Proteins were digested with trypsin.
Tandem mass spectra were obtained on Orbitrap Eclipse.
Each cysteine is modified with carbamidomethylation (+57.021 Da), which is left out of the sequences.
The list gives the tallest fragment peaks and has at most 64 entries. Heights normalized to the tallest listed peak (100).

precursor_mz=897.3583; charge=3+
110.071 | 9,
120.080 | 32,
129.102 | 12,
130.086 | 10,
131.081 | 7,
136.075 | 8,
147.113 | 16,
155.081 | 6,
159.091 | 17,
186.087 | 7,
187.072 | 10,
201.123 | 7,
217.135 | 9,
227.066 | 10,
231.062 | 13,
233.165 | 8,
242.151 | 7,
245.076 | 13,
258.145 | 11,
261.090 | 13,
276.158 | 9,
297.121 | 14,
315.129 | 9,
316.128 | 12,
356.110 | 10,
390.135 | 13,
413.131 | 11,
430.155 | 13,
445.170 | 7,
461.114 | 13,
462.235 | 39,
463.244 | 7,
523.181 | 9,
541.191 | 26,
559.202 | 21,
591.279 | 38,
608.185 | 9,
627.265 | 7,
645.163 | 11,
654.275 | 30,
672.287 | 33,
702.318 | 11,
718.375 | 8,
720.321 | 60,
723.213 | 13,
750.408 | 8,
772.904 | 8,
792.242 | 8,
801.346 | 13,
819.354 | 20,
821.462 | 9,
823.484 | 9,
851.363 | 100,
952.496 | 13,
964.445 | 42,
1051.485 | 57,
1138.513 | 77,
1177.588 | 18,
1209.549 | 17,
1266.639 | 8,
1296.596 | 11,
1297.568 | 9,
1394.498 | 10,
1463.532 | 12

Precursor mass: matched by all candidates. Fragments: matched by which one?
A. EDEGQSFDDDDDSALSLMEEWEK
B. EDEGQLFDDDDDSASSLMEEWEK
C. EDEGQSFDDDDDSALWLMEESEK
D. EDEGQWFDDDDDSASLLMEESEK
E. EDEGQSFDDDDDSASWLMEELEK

B - EDEGQLFDDDDDSASSLMEEWEK.

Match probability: 99%
Ions assigned: y6 at 851.363, y9 at 1138.513, y5 at 720.321, y8 at 1051.485, y7 at 964.445, y3 at 462.235, y4 at 591.279, b6 at 672.287, imm F at 120.080, b6-H2O at 654.275, b5-H2O at 541.191, b5 at 559.202, b7 at 819.354, imm W at 159.091, y10 at 1209.549, y1 at 147.113, EGQ-H2O internal at 297.121, MEE internal at 390.135, DDDD internal at 461.114, b7-H2O at 801.346, DD internal at 231.062, ME internal at 261.090, b2 at 245.076, DEGQ internal at 430.155, EW internal at 316.128, y1-H2O at 129.102, y11 at 1296.596, y2-H2O at 258.145, b4-H2O at 413.131, y5-H2O at 702.318, b12 at 1394.498, EG internal at 187.072, b3-H2O at 356.110, b2-H2O at 227.066, y1-NH3 at 130.086, y2 at 276.158, EGQ internal at 315.129, SL internal at 201.123, GQ internal at 186.087, EEW internal at 445.170, QL internal at 242.151